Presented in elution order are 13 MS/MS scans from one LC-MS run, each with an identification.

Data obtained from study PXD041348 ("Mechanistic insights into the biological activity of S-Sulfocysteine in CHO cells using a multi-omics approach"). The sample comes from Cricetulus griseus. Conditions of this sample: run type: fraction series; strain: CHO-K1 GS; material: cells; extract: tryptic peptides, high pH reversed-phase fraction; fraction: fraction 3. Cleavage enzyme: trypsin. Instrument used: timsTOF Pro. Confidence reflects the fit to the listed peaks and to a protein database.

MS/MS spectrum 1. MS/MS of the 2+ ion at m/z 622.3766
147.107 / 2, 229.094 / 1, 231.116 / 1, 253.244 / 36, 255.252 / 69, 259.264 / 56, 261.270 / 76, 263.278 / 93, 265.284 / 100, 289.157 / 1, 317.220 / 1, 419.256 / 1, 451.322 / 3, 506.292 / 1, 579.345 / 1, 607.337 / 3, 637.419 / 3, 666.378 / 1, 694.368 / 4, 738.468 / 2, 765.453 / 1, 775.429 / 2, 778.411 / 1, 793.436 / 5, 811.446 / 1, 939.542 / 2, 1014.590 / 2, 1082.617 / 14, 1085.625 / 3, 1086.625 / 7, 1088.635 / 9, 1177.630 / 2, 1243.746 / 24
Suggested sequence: (+304.21)-GGSTSVK(+304.21)
Probability: 0.90
What each peak is: 451.322 -> y(1), 637.419 -> y(3), 738.468 -> y(4), 419.256 -> b(2), 506.292 -> b(3), 607.337 -> b(4), 694.368 -> b(5), 793.436 -> b(6), 775.429 -> b(6)-H2O, 579.345 -> a(4), 666.378 -> a(5), 1243.746 -> parent

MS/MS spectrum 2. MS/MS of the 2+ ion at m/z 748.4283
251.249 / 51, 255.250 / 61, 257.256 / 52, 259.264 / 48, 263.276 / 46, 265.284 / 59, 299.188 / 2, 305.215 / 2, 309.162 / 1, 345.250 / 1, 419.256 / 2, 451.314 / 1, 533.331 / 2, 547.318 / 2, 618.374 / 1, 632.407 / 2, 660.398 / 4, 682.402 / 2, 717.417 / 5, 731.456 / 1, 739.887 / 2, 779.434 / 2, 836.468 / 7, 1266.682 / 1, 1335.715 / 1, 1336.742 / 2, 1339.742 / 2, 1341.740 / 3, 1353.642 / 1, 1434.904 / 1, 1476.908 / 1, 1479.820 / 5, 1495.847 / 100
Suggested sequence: (+304.21)-NQLGPAC(+57.02)K(+304.21)
Probability: 0.90
What each peak is: 451.314 -> y(1), 779.434 -> y(4), 836.468 -> y(5), 419.256 -> b(1), 547.318 -> b(2), 660.398 -> b(3), 717.417 -> b(4), 632.407 -> a(3), 1495.847 -> parent, 305.215 -> cleaved tag

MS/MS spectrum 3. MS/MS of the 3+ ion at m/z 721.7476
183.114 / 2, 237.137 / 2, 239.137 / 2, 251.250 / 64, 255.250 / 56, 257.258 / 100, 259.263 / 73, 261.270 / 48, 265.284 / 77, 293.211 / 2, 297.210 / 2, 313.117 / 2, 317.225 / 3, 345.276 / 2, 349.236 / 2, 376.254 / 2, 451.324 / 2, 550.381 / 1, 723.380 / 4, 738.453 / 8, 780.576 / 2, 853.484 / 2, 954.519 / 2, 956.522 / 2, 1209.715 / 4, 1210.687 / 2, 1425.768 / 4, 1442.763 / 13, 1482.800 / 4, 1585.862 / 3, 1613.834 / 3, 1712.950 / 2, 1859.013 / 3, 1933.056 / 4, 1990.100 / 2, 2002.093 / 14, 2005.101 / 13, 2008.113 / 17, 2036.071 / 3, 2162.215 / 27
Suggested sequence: (+304.21)-AK(+304.21)TNADTDGMVK(+304.21)
Probability: 0.90
What each peak is: 451.324 -> y(1), 550.381 -> y(2), 738.453 -> y(4), 853.484 -> y(5), 954.519 -> y(6), 376.254 -> b(1), 1209.715 -> b(6), 1425.768 -> b(8), 1482.800 -> b(9), 1613.834 -> b(10)

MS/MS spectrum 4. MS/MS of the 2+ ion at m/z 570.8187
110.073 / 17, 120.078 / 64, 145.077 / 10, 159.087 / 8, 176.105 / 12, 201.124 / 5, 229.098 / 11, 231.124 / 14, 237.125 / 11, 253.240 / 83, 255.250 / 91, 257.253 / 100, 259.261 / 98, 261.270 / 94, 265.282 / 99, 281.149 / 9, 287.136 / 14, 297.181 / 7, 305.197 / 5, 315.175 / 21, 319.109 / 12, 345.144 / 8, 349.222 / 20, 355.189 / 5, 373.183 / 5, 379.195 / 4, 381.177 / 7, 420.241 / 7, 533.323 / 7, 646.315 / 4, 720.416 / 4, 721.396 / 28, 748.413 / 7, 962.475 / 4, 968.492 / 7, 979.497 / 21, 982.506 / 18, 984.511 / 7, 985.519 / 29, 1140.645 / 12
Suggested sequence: (+304.21)-DITNAFR
Probability: 0.90
What each peak is: 721.396 -> y(6), 420.241 -> b(1), 533.323 -> b(2), 748.413 -> b(4), 720.416 -> a(4), 120.078 -> immonium F

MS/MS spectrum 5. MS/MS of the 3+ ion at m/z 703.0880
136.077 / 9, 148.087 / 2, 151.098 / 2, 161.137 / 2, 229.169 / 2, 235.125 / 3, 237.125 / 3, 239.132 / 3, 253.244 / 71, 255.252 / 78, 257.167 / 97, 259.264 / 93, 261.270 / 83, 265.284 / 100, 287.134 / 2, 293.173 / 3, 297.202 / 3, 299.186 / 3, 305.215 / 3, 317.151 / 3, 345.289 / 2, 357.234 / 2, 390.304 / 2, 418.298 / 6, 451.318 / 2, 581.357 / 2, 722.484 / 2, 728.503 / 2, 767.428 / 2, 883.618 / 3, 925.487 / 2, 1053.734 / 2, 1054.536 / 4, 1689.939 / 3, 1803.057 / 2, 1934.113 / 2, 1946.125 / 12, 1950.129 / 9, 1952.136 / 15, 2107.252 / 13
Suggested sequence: (+304.21)-IYGESAEAVK(+304.21)K(+304.21)
Probability: 0.90
What each peak is: 451.318 -> y(1), 883.618 -> y(2), 1053.734 -> y(4), 1689.939 -> y(10), 418.298 -> b(1), 581.357 -> b(2), 767.428 -> b(4), 925.487 -> b(6), 1054.536 -> b(7), 390.304 -> a(1), 2107.252 -> parent, 136.077 -> immonium Y, 305.215 -> cleaved tag

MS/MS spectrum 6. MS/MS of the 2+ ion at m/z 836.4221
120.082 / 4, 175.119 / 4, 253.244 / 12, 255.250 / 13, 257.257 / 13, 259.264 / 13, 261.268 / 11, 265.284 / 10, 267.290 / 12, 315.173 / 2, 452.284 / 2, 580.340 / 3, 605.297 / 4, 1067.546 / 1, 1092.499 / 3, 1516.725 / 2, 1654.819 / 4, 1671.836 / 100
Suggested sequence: (+304.21)-FQPFQDGSSAQR
Probability: 0.90
What each peak is: 175.119 -> y(1), 605.297 -> y(6), 1092.499 -> y(10), 452.284 -> b(1), 580.340 -> b(2), 1067.546 -> b(6), 1671.836 -> parent, 120.082 -> immonium F

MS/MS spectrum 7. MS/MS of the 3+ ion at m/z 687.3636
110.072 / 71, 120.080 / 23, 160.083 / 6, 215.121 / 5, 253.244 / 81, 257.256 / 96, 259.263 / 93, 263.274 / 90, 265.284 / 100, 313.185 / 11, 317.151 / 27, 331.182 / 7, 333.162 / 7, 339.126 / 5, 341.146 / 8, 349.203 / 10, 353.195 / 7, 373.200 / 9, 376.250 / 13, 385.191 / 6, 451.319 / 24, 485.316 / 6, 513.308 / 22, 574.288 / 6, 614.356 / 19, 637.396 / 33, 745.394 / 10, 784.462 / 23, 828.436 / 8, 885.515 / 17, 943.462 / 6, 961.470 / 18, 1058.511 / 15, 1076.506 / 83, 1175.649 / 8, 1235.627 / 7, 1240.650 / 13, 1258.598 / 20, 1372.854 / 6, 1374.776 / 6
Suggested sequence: (+304.21)-AHTMTDDVTFWK(+304.21)
Probability: 0.99
What each peak is: 451.319 -> y(1), 637.396 -> y(2), 784.462 -> y(3), 885.515 -> y(4), 376.250 -> b(1), 513.308 -> b(2), 614.356 -> b(3), 745.394 -> b(4), 373.200 -> b(4)^2+, 961.470 -> b(6), 1076.506 -> b(7), 828.436 -> b(5)-H2O, 943.462 -> b(6)-H2O, 1258.598 -> b(9)-H2O, 485.316 -> a(2), 110.072 -> immonium H, 120.080 -> immonium F

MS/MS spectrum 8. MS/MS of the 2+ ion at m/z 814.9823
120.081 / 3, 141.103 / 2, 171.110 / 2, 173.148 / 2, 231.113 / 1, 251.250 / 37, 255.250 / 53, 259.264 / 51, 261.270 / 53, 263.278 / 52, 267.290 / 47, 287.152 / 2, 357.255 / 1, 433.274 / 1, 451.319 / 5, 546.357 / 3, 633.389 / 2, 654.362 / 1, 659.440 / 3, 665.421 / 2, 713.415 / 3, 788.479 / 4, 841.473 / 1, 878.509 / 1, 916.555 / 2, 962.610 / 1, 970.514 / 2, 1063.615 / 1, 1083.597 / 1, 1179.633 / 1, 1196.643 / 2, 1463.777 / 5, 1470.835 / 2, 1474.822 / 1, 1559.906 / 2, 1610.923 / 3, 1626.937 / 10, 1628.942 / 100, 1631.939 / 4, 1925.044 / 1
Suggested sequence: (+304.21)-QLLEQFDK(+304.21)
Probability: 0.90
What each peak is: 451.319 -> y(1), 713.415 -> y(3), 841.473 -> y(4), 970.514 -> y(5), 1083.597 -> y(6), 433.274 -> b(1), 546.357 -> b(2), 659.440 -> b(3), 788.479 -> b(4), 1063.615 -> b(6), 1628.942 -> parent, 120.081 -> immonium F

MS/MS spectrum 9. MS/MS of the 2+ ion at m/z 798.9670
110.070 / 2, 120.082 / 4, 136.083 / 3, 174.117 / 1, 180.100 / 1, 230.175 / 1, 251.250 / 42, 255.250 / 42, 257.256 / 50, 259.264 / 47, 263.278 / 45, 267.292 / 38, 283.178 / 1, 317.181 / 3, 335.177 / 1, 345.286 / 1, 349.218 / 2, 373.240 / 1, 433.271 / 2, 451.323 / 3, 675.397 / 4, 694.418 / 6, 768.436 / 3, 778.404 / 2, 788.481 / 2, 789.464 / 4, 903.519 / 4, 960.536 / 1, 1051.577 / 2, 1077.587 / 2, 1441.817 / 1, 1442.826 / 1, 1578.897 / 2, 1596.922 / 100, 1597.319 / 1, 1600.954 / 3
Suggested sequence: (+304.21)-QLELDGWK(+304.21)
Probability: 0.90
What each peak is: 451.323 -> y(1), 694.418 -> y(3), 1051.577 -> y(6), 433.271 -> b(1), 675.397 -> b(3), 788.481 -> b(4), 903.519 -> b(5), 960.536 -> b(6), 1596.922 -> parent

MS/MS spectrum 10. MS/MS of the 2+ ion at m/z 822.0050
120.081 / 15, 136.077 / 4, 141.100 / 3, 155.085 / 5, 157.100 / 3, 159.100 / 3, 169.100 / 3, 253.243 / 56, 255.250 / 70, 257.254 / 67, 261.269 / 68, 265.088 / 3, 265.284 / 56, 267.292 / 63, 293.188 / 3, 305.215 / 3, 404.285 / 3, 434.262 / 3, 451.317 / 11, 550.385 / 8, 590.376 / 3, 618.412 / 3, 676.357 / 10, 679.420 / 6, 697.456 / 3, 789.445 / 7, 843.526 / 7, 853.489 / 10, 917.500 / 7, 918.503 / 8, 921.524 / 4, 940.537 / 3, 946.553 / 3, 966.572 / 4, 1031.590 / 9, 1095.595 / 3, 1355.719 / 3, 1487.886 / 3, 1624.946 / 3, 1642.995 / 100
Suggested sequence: (+304.21)-VSVIQDFVK(+304.21)
Probability: 0.90
What each peak is: 451.317 -> y(1), 550.385 -> y(2), 697.456 -> y(3), 940.537 -> y(5), 404.285 -> b(1), 590.376 -> b(3), 946.553 -> b(6), 1642.995 -> parent, 120.081 -> immonium F, 305.215 -> cleaved tag

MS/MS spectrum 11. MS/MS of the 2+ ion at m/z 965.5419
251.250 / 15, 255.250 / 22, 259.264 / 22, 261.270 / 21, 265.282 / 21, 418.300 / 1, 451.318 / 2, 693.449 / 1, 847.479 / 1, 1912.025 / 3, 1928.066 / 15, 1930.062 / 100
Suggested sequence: (+304.21)-INLSDMQMEIK(+304.21)
Probability: 0.90
What each peak is: 451.318 -> y(1), 693.449 -> y(3), 418.300 -> b(1), 847.479 -> b(5), 1930.062 -> parent

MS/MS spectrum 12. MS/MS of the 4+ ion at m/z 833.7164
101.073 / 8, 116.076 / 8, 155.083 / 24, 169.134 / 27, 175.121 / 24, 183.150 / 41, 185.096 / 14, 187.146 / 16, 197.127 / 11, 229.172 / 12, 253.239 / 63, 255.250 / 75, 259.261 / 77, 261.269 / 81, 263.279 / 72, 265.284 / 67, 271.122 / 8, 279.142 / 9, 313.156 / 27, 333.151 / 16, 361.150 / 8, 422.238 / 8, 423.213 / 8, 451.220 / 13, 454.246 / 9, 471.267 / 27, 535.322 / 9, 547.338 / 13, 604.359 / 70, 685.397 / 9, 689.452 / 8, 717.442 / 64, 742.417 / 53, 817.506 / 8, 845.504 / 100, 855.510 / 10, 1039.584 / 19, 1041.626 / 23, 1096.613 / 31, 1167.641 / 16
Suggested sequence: (+304.21)-ELGIQPVPLQTITNENLAGPSLGTIPQAR
Probability: 0.90
What each peak is: 175.121 -> y(1), 471.267 -> y(4), 685.397 -> y(6), 742.417 -> y(7), 855.510 -> y(8), 1039.584 -> y(10), 1096.613 -> y(11), 1167.641 -> y(12), 547.338 -> b(2), 604.359 -> b(3), 717.442 -> b(4), 845.504 -> b(5), 1041.626 -> b(7), 454.246 -> y(4)-NH3, 689.452 -> a(4), 817.506 -> a(5), 422.238 -> int(QPVP), 535.322 -> int(PVPLQ)

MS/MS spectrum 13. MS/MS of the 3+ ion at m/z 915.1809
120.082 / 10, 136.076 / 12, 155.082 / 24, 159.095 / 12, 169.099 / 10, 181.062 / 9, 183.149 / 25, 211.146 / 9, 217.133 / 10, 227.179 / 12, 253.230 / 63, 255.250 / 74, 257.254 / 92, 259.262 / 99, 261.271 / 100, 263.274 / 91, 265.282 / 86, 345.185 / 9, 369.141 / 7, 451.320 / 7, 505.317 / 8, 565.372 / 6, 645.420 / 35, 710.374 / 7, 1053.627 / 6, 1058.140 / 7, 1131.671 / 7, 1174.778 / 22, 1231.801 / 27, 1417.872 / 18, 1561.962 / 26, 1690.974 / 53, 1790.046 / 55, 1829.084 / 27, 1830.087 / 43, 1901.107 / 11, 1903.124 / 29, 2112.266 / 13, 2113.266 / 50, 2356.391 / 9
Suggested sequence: (+42.01)-AESGPFPLLVEGSWGPK(+304.21)PPK(+304.21)
Probability: 0.99
What each peak is: 451.320 -> y(1), 645.420 -> y(3), 1174.778 -> y(5), 1231.801 -> y(6), 1417.872 -> y(7), 1690.974 -> y(10), 1790.046 -> y(11), 1903.124 -> y(12), 2113.266 -> y(14), 369.141 -> b(4)-H2O, 120.082 -> immonium F